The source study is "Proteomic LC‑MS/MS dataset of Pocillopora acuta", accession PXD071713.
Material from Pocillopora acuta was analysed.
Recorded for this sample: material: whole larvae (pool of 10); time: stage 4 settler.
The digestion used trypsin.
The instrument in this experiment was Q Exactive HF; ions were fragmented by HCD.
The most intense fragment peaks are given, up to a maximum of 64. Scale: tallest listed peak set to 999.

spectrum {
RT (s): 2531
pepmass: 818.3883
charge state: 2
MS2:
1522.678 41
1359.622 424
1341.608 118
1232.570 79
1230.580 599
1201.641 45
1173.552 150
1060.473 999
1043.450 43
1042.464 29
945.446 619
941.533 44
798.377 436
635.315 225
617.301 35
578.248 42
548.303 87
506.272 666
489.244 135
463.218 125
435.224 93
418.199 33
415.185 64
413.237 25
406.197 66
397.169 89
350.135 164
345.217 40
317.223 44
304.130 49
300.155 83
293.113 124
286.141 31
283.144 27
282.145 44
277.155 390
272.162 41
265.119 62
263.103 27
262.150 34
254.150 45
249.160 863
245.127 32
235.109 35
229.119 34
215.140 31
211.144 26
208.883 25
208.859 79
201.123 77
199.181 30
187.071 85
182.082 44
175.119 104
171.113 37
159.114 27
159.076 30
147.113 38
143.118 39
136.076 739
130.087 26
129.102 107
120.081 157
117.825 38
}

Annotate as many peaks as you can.
1060.47 is y8 | 249.16 is a2 | 136.08 is immonium Y | 506.27 is y4 | 945.45 is y7 | 1230.58 is y10 | 798.38 is y6 | 1359.62 is y11 | 277.16 is b2 | 635.32 is y5 | 350.14 is internal-YEG | 120.08 is immonium F | 1173.55 is y9 | 489.24 is y4-NH3 | 463.22 is b4 | 293.11 is internal-YE | 1341.61 is y11-H2O | 175.12 is y1 | 435.22 is a4 | 187.07 is internal-EG | 300.16 is internal-EGI | 201.12 is internal-ID-CO | 406.20 is b3 | 415.19 is internal-EGID | 265.12 is internal-YE-CO | 282.15 is internal-EGI-H2O | 1043.45 is y8-NH3 | 1522.68 is y12 | 143.12 is internal-GI-CO | 171.11 is internal-GI | 617.30 is y5-H2O | 235.11 is internal-FS | 229.12 is internal-ID | 262.15 is y2 | 245.13 is y2-NH3 | 286.14 is internal-GID | 159.08 is internal-EG-CO | 1042.46 is y8-H2O | 263.10 is internal-DF

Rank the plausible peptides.
- LYEGIDFYEPFSR (confidence 0.99)

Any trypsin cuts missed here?
No missed sites.

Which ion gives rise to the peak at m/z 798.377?
m/z 798.377 is assigned as y6, that is, the last 6 residues (YEPFSR), charge 1+.

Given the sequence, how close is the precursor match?
By calculation the m/z is 818.3881, which means an error of +0.2 ppm.